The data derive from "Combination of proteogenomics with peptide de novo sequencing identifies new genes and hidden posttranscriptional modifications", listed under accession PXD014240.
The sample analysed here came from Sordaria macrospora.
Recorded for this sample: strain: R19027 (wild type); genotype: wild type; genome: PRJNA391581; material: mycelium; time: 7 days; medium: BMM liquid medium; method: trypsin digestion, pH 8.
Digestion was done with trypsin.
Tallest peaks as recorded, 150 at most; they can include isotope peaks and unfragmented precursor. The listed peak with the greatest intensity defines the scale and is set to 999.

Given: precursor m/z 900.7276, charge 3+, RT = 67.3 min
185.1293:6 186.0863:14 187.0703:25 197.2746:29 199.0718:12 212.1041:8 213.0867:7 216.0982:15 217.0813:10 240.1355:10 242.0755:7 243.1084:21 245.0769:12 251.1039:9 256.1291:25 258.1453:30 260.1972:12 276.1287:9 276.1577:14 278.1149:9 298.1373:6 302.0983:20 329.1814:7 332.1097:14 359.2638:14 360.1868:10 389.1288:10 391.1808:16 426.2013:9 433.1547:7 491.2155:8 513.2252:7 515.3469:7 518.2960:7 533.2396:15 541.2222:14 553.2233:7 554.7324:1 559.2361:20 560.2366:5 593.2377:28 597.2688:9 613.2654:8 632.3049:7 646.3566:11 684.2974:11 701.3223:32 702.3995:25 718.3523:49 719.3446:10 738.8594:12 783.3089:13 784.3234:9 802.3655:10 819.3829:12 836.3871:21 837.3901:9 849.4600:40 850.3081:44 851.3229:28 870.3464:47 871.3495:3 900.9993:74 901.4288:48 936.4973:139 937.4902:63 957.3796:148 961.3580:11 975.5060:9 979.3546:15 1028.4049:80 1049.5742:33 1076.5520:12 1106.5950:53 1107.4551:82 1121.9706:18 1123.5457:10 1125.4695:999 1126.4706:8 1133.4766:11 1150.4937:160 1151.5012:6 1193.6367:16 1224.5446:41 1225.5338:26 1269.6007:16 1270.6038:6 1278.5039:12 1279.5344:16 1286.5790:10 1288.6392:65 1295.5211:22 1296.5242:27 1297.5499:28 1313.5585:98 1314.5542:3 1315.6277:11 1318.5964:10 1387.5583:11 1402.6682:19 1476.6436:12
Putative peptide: NAGFTNITSEDYYVPASSW(kyn)SDDEK (0.90)
Elemental formula: C117H166N28O46 | Theoretical neutral mass: 2699.1511 Da | Mass error: +3.7 ppm | Share of listed intensity explained: 62% | Bonds covered: 16 of 23 | From protein: S-adenosyl-L-methionine-dependent methyltransferase (SMACR_09155, A0A8S8ZG61) | Organism: Sordaria macrospora | Order not fixed by the main ion series: N1-A2, F4-T5, N6-I7, S9-D11, S20-D21, E23-K24
Marked peaks: 186.0863 b2, 199.0718 int SE-H2O, 216.0982 int TN, 217.0813 int SE, 243.1084 b3, 245.0769 int ED, 256.1291 int PAS, 258.1453 y2-H2O, 276.1577 y2, 278.1149 int SW(kyn), 329.1814 int TNI, 332.1097 int SED, 391.1808 y3, 426.2013 int YYV, 433.1547 int TSED, 491.2155 b5, 554.7324 y10-NH3++, 593.2377 y5, 701.3223 b7-NH3, 718.3523 b7, 783.3089 y6, 802.3655 b8-NH3, 819.3829 b8, 870.3464 y7, 871.3495 y7 isotope, 957.3796 y8, 1028.4049 y9, 1107.4551 y10-H2O, 1125.4695 y10, 1126.4706 y10 isotope, 1133.4766 b11-NH3, 1150.4937 b11, 1151.5012 b11 isotope, 1224.5446 y11, 1296.5242 b12-NH3, 1313.5585 b12, 1314.5542 b12 isotope, 1476.6436 b13